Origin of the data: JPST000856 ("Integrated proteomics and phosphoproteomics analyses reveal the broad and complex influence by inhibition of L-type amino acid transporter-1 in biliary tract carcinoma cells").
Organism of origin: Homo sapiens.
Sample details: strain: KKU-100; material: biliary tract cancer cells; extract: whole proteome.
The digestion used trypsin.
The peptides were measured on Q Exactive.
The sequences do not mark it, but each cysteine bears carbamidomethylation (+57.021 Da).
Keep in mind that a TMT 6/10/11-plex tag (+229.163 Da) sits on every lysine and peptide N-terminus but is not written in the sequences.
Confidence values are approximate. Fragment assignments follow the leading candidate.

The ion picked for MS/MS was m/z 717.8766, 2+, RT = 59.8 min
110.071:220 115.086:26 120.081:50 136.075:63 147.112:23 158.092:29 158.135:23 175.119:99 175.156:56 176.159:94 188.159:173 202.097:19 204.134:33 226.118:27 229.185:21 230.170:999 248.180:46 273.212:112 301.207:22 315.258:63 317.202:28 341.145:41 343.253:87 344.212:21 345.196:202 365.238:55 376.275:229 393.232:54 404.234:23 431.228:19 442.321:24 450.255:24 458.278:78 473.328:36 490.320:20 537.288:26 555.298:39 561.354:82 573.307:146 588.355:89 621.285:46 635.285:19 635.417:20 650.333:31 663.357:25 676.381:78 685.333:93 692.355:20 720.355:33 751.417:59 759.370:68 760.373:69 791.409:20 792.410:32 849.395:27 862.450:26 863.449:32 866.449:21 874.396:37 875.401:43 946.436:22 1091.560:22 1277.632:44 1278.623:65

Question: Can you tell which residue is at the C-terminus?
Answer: Lysine, symbol K.

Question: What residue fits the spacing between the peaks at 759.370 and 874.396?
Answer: That is a gap of 115.026, so it matches aspartate (D) (residue mass 115.027).

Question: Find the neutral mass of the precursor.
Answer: It comes to 1433.739 Da, via (m/z − 1.00728) × 2.

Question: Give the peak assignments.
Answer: 376.275 (y1 +K), 490.320 (y3 +GG), 561.354 (y4 +A), 676.381 (y5 +D), 791.409 (y6 +N(+0.98)), 862.450 (y7 +A), 343.253 (b1 +L), 458.278 (b2 +D), 573.307 (b3 +D), 759.370 (b5 +AN(+0.98)), 874.396 (b6 +D), 555.298 (b3-H2O), 315.258 (a1), 230.170 (whole tag)

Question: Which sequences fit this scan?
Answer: LDDAN(+0.98)DAGGK, confident